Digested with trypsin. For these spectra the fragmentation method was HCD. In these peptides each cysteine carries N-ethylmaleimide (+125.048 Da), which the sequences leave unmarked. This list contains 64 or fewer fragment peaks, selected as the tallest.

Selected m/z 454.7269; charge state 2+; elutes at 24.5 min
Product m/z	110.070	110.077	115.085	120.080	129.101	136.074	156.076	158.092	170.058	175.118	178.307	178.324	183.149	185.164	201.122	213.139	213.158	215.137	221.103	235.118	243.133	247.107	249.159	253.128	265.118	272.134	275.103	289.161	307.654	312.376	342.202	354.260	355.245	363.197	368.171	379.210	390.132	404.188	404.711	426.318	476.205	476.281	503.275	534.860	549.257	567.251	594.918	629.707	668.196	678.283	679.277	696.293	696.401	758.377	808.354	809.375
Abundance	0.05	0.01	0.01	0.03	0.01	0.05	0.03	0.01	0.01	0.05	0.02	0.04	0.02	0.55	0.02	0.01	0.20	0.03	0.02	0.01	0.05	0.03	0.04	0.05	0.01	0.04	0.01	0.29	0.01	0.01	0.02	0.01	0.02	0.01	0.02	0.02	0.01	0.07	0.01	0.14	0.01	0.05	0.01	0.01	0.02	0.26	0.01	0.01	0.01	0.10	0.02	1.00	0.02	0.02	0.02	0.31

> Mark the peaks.
* 136.074 = imm(Y)
* 158.092 = y1-NH3
* 175.118 = y1
* 185.164 = a2
* 213.158 = b2
* 215.137 = internal-LE-CO
* 243.133 = internal-LE
* 272.134 = y2-NH3
* 289.161 = y2
* 342.202 = b3
* 404.188 = y3
* 567.251 = y4
* 678.283 = y5-H2O
* 696.293 = y5
* 809.375 = y6

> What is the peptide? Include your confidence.
* VLEYDNR 99%

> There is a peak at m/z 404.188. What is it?
The ion y3 accounts for m/z 404.188: the last 3 residues (DNR), charge 1+.

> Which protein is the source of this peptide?
RHTO0S05e03026g1_1 (RHTO0S_05e03026g, A0A061ATB9, Rhodotorula toruloides), residues 185 to 191; it is shared, with other genes numbering 2.